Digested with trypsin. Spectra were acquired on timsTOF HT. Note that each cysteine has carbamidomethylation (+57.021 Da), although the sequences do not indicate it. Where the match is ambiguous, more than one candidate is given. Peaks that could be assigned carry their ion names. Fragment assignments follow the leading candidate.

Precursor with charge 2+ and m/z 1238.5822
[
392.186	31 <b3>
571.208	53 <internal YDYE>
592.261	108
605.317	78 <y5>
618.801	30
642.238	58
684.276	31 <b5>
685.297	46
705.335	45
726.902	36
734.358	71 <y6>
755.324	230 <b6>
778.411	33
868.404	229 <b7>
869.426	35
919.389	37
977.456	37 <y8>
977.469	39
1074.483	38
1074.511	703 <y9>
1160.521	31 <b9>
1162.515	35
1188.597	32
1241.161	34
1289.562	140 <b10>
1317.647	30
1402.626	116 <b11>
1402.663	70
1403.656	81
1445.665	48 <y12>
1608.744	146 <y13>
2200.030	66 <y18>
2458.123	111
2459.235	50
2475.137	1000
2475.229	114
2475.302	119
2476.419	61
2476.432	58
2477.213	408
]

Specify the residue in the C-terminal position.
K, lysine.

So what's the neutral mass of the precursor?
2475.150 Da, where the mass equals 2 times (m/z − 1.00728).

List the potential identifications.
LYDYEAIYEELPGWEEDITK [0.99]

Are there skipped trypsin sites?
Zero.

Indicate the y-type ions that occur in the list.
y5, y6, y8, y9, y12, y13 and y18.

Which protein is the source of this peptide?
Adenylosuccinate synthetase (purA, A0A3M7L9B8), residues 364 to 383.

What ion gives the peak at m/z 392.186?
m/z 392.186 is labelled b3, which refers to the first 3 residues (LYD), charge 1+.